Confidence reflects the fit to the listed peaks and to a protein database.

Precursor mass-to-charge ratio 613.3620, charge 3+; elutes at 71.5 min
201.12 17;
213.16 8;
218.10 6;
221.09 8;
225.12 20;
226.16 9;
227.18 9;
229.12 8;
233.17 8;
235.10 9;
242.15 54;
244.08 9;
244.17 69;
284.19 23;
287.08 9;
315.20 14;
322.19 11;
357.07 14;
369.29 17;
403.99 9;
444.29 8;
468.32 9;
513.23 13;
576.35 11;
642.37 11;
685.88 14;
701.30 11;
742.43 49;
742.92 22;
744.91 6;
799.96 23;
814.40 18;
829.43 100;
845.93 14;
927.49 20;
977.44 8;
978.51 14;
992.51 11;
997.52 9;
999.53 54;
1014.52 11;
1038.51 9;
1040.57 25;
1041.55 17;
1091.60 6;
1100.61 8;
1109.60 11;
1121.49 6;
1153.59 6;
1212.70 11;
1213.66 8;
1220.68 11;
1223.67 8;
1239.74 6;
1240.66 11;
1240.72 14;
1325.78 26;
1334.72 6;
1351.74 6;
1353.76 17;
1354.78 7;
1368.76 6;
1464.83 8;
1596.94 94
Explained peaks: 244.17 -> y2, 444.29 -> y4, 642.37 -> y11^2+, 685.88 -> y12^2+, 742.43 -> y13^2+, 1596.94 -> y14, 242.15 -> b2, 468.32 -> b4, 997.52 -> y9-17, 1353.76 -> y12-17, 225.12 -> b2-17, 1464.83 -> b13-17
Top candidate: LQILSLRDNDLISLPK, 90%
Molecular formula: C82H144N22O25
Precursor mass error: -1.7 ppm
Cleavages seen: 6 of 15
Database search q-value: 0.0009
Neutral mass: 1837.064 Da
Residues the ladder does not order: L1-Q2, L6-I12, S13-L14, P15-K16

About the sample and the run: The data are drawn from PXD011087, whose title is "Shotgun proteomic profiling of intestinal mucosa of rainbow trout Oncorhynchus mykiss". The sample comes from Oncorhynchus mykiss. Sample conditions: material: posterior intestinal mucosa; treatment: mock exposure (sterile tryptic soya broth); time: 3 days post exposure; extract: FASP tryptic digest. Protease used: trypsin. Analysis was carried out on TripleTOF 5600.